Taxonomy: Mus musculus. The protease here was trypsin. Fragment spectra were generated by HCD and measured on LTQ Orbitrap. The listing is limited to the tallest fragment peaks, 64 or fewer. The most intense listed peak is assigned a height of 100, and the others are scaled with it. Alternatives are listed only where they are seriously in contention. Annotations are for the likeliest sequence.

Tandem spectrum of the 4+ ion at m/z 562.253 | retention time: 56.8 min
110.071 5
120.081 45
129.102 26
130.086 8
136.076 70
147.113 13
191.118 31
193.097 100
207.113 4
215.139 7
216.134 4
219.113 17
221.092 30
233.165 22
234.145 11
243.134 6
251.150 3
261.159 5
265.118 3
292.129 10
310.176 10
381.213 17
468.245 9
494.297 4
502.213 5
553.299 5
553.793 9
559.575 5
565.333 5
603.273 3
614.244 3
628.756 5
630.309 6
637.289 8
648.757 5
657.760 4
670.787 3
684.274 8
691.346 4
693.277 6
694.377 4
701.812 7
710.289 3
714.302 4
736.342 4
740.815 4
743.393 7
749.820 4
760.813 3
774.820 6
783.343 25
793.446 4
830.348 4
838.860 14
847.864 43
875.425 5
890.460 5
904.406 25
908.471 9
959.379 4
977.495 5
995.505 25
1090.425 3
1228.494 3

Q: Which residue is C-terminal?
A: K = lysine.

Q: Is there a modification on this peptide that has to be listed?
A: No modifications to list.

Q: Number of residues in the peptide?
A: 18 residues in total.

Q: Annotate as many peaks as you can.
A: 110.071 -> H immonium; 120.081 -> F immonium; 129.102 -> y1-H2O; 130.086 -> y1-NH3; 136.076 -> Y immonium; 147.113 -> y1; 191.118 -> int. AF-CO; 193.097 -> a2; 215.139 -> int. IE-CO; 219.113 -> int. AF; 221.092 -> b2; 233.165 -> int. FI-CO; 243.134 -> int. IE; 261.159 -> int. FI; 292.129 -> b3; 310.176 -> y2; 381.213 -> y3; 468.245 -> y4; 603.273 -> y14+++; 637.289 -> y10++; 701.812 -> y11++; 736.342 -> y6; 783.343 -> y12++; 838.860 -> y13-H2O++; 847.864 -> y13++; 904.406 -> y14++

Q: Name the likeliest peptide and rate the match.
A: GYAFIEYEHERDMHSAYK
Estimated confidence: 0.99
Other possibilities: n/a

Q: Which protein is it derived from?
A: U1 small nuclear ribonucleoprotein 70 kDa (Snrnp70, Q62376), residues 145 to 162.

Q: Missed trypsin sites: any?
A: The count is 1, after R11.